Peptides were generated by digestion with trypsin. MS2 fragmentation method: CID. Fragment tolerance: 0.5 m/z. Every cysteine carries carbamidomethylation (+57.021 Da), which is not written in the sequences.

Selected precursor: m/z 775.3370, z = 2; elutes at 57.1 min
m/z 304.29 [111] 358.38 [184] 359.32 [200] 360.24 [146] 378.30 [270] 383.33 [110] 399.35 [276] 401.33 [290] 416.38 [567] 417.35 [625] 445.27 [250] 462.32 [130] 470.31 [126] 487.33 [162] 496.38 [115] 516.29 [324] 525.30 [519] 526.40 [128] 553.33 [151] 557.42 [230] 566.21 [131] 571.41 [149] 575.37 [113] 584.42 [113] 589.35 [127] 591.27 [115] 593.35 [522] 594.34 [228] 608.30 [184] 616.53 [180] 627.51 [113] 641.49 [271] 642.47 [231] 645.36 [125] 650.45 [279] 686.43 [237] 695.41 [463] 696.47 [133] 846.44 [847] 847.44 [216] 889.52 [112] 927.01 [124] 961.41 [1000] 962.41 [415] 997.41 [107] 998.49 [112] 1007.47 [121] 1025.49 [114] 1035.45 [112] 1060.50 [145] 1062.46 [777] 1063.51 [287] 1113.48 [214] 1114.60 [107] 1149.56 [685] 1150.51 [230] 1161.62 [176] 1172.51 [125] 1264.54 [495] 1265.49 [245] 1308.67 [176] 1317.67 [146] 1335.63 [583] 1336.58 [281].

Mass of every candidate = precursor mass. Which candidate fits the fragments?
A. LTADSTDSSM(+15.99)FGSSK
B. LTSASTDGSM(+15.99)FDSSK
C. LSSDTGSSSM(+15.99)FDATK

A - LTADSTDSSM(+15.99)FGSSK.

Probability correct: 99%
Labelled peaks: 961.41 [y9], 846.44 [y8], 1062.46 [y10], 1149.56 [y11], 1335.63 [y13], 525.30 [y5], 1264.54 [y12], 962.41 [y9 M+1], 401.33 [b4], 1063.51 [y10 M+1], 1336.58 [y13 M+1], 378.30 [y4], 1265.49 [y12 M+1], 686.43 [b7-H2O], 1150.51 [y11 M+1], 847.44 [y8 M+1], 571.41 [b6-H2O], 526.40 [y5 M+1], 589.35 [b6], 470.31 [b5-H2O], 1172.51 [b11], 1007.47 [b10-H2O], 1025.49 [b10], 575.37 [y11^2+], 383.33 [b4-H2O]